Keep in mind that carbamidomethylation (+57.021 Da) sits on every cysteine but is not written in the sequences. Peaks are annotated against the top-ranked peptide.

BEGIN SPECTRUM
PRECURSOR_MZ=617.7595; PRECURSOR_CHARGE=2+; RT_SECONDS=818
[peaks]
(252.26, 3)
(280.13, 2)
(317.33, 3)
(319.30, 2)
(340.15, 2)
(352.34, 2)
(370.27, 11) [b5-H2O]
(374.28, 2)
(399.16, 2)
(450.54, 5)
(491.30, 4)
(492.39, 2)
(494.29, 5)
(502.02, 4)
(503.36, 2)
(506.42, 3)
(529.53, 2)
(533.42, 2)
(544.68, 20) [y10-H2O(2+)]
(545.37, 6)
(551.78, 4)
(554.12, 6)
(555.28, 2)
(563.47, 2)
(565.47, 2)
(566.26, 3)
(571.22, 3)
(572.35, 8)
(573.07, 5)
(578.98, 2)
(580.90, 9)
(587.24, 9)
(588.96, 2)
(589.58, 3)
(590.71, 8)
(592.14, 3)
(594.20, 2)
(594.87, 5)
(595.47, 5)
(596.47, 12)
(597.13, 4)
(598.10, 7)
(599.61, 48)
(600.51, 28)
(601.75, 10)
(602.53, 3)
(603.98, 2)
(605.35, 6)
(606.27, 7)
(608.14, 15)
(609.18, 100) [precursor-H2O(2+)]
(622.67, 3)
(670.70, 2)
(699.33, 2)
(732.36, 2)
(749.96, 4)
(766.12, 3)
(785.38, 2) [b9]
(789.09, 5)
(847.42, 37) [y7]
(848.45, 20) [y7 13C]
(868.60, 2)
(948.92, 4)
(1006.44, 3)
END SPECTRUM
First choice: GATGTPQGDCRD
Probability: 0.99
Alternatives: none
Modified residues: only the fixed ones
Elemental formula: C46H75N17O21S
Monoisotopic mass: 1233.5044 Da
Mass error: +0.0 ppm
Explained intensity: 38%
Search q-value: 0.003
Measured neutral mass: 1233.504 Da
Cleavage: one end was not made by the enzyme
Stretches of unproven order: G1-T5, P6-D9, C10-D12

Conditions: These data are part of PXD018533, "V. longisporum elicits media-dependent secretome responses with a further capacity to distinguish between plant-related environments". Sample from Verticillium longisporum. Recorded for this sample: strain: Vl43; material: culture supernatant (exoproteome); medium: simulated xylem medium; time: 4 days in test medium after 4 days pre-culture. Digest: trypsin. Measured on LTQ Orbitrap Velos (CID). MS2 resolution: low (0.5 m/z tolerance).